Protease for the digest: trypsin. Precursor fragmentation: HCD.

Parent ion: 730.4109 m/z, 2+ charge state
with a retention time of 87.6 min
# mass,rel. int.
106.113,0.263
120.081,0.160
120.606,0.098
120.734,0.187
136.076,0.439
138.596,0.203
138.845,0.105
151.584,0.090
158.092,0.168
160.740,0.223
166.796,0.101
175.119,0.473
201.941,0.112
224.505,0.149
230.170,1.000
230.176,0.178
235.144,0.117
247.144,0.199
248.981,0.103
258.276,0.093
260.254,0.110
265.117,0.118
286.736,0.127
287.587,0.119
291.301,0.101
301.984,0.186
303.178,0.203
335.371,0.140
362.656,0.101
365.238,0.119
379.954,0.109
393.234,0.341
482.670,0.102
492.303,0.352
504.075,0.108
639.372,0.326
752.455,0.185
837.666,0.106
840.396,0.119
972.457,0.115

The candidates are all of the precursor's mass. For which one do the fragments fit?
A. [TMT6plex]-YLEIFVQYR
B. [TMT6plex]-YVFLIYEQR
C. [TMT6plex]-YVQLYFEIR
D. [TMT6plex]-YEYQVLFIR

[TMT6plex]-YVFLIYEQR (B).

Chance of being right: 0.99
Fragment assignments: 120.08 is imm. F; 136.08 is imm. Y; 158.09 is y1-NH3; 175.12 is y1; 230.17 is intact tag; 303.18 is y2; 365.24 is a1; 393.23 is b1; 492.30 is b2; 639.37 is b3; 752.46 is b4